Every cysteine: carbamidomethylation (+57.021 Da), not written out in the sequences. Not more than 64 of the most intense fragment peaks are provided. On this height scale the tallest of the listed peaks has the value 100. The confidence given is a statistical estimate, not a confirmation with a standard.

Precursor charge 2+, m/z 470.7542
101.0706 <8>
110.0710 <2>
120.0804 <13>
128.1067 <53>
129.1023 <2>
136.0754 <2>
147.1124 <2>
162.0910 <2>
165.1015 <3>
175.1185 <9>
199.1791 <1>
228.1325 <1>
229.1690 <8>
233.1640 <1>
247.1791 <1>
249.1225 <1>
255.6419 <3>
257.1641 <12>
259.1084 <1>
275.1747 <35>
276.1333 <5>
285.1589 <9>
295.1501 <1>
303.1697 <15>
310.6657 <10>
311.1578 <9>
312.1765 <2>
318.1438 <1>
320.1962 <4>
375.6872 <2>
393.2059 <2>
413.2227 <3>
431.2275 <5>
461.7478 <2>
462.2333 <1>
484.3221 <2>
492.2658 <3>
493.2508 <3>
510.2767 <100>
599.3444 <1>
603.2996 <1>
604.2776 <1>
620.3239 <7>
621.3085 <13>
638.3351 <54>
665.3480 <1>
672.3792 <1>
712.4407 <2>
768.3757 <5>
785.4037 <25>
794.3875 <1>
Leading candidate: (ac)-LFQPTHR
Confidence: confident
Mods: acetylation on the N-terminus
Chemical formula: C43H65N13O11
Bond coverage: 6 of 6
Order not fixed by the main ion series: none
Peaks accounted for:
101.0706 <8> = Imm-Q
110.0710 <2> = Imm-H
120.0804 <13> = Imm-F
128.1067 <53> = a1
129.1023 <2> = unknown
136.0754 <2> = unknown
147.1124 <2> = unknown
162.0910 <2> = unknown
165.1015 <3> = unknown
175.1185 <9> = y1
199.1791 <1> = unknown
228.1325 <1> = unknown
229.1690 <8> = unknown
233.1640 <1> = unknown
247.1791 <1> = unknown
249.1225 <1> = unknown
255.6419 <3> = y4 2+
257.1641 <12> = unknown
259.1084 <1> = unknown
275.1747 <35> = a2
276.1333 <5> = internal FQ
285.1589 <9> = b2-H2O
295.1501 <1> = y2-NH3
303.1697 <15> = b2
310.6657 <10> = y5-H2O 2+
311.1578 <9> = y5-NH3 2+
312.1765 <2> = y2
318.1438 <1> = unknown
320.1962 <4> = unknown
375.6872 <2> = unknown
393.2059 <2> = y6 2+
413.2227 <3> = y3
431.2275 <5> = b3
461.7478 <2> = prec-H2O 2+
462.2333 <1> = unknown
484.3221 <2> = unknown
492.2658 <3> = y4-H2O
493.2508 <3> = y4-NH3
510.2767 <100> = y4
599.3444 <1> = unknown
603.2996 <1> = unknown
604.2776 <1> = unknown
620.3239 <7> = y5-H2O
621.3085 <13> = y5-NH3
638.3351 <54> = y5
665.3480 <1> = unknown
672.3792 <1> = unknown
712.4407 <2> = unknown
768.3757 <5> = y6-NH3
785.4037 <25> = y6
794.3875 <1> = unknown

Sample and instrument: Organism: Homo sapiens. Enzyme used for proteolysis: trypsin. Fragmentation was done with HCD.